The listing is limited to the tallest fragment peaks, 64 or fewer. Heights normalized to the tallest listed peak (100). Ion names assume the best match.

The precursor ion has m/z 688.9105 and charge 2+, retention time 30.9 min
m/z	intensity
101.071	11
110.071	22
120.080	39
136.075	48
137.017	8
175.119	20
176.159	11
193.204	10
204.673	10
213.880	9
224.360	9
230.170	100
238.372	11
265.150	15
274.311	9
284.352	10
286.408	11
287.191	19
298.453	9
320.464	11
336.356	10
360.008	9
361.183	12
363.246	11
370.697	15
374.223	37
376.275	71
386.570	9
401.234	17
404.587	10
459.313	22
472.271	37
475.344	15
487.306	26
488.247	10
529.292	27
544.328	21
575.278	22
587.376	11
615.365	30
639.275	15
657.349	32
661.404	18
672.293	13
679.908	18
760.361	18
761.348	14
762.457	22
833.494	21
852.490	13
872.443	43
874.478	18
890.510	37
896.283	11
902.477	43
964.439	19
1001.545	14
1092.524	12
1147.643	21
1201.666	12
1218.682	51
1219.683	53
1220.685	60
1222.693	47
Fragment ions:
  230.170 whole tag
  376.275 y1+
  902.477 b8+
  890.510 y7+
  374.223 b2+
  615.365 b5+
  487.306 b3+
  762.457 y5+
  459.313 a3+
  544.328 b4+
  833.494 y6+
  287.191 b1+
  679.908 prec-H2O++
  874.478 a8+
  661.404 y4+
  475.344 y2+
  1001.545 b9+
Best hit: (tmt)-GSLGATGEVK(tmt)
Estimated confidence: 99%
Molecular formula: C54[13C]8H107N13[15N]2O19; Explained intensity: 37%; Bond coverage: 8 of 9; Organism: Felis catus; Neutral mass: 1375.806 Da; Order not fixed by the main ion series: G7-E8

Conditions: Species of origin: Felis catus. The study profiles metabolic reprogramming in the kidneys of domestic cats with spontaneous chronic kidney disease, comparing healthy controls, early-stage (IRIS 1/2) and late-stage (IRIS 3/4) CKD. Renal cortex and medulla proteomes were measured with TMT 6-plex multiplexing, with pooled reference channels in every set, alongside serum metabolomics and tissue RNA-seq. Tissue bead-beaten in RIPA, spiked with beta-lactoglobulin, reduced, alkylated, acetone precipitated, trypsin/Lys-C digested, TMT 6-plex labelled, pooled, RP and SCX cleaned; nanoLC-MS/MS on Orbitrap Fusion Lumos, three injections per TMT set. Recorded for this sample: material: kidney medulla. Peptides were generated by digestion with trypsin. Tandem mass spectra were obtained on Orbitrap Fusion Lumos.